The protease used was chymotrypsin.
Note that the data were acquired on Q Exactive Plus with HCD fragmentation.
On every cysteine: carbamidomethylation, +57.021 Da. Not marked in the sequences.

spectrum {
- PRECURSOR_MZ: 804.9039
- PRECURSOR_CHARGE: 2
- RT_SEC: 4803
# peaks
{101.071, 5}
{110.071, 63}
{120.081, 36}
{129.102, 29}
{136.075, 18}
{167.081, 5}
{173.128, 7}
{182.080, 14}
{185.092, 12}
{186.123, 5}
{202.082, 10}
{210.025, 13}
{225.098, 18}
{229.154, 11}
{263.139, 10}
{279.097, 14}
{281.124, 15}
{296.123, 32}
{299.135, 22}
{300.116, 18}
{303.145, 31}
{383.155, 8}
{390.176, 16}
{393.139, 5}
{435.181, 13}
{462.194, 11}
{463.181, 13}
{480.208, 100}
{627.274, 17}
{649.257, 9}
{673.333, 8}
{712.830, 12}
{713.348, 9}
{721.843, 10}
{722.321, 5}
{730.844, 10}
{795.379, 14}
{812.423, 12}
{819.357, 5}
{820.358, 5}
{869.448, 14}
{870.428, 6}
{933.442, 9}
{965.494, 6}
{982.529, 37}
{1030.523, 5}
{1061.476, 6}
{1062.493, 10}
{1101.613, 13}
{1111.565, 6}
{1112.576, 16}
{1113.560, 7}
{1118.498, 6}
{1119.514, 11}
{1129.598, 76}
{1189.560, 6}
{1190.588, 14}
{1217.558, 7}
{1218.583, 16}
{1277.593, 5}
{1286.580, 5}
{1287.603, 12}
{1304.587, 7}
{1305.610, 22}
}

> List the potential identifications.
KGEVNGQVGLFPSNY [0.99]

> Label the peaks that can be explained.
* 182.080 = y1
* 296.123 = y2
* 383.155 = y3
* 480.208 = y4
* 627.274 = y5
* 186.123 = b2
* 812.423 = b8
* 869.448 = b9
* 982.529 = b10
* 1129.598 = b11
* 279.097 = y2-NH3
* 462.194 = y4-H2O
* 463.181 = y4-NH3
* 965.494 = b10-NH3
* 1112.576 = b11-NH3
* 167.081 = int. PS-H2O
* 185.092 = int. PS
* 202.082 = int. SN
* 281.124 = int. PSN-H2O
* 299.135 = int. PSN
* 101.071 = Q immonium
* 120.081 = F immonium
* 136.075 = Y immonium

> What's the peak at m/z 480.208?
At m/z 480.208 the ion is y4, which denotes the last 4 residues (PSNY), charge 1+.

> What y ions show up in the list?
y1, y2, y3, y4 and y5.